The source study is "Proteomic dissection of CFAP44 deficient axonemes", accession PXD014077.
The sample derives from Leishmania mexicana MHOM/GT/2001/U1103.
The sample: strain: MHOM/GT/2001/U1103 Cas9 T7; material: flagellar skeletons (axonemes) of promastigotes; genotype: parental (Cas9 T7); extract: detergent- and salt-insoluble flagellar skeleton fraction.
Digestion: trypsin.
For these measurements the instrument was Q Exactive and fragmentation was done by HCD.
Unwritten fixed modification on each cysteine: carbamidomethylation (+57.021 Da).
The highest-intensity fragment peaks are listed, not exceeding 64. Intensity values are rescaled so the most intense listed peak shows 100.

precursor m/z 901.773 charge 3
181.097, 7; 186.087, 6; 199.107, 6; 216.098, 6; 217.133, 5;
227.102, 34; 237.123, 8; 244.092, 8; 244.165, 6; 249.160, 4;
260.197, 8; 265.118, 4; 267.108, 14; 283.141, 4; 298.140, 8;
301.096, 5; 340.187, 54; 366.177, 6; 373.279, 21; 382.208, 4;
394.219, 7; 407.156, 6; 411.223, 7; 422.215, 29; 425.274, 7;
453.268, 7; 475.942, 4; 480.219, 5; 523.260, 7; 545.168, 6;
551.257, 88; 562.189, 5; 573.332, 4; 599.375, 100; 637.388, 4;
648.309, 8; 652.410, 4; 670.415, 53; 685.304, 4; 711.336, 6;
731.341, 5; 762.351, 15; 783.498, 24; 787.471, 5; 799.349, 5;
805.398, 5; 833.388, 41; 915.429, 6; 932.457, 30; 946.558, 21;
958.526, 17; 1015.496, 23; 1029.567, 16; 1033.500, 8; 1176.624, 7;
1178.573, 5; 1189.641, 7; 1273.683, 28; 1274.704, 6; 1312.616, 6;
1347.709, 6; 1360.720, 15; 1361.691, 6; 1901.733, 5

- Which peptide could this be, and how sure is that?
  ANVHEPNAVTYCGTNEYLAPELLK, very strong

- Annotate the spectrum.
  186.09 = b2, 199.11 = int. EP-CO, 216.10 = int. TN, 227.10 = int. EP, 237.12 = int. TY-CO, 244.09 = int. NE, 260.20 = y2, 265.12 = int. TY, 267.11 = int. HE, 283.14 = int. PNA, 298.14 = int. APE, 340.19 = int. PEL, 366.18 = int. VHE, 373.28 = y3, 382.21 = int. PNAV, 394.22 = a4, 407.16 = int. NEY, 411.22 = int. LAPE, 422.22 = b4, 453.27 = int. PELL, 480.22 = int. NVHE, 523.26 = a5, 551.26 = b5, 599.38 = y5, 648.31 = b6, 652.41 = y6-H2O, 670.42 = y6, 762.35 = b7, 783.50 = y7, 805.40 = a8, 833.39 = b8, 915.43 = b9-NH3, 932.46 = b9, 946.56 = y8, 1015.50 = b10-H2O, 1033.50 = b10, 1178.57 = b11-H2O, 1189.64 = y10, 1273.68 = y11-NH3, 1347.71 = y12

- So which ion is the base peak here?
  The signal at m/z 599.375 corresponds to y5, namely the last 5 residues (PELLK), charge 1+.

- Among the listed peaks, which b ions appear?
  b2, b4, b5, b6, b7, b8, b9 and b10.

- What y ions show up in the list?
  y2, y3, y5, y6, y7, y8, y10 and y12.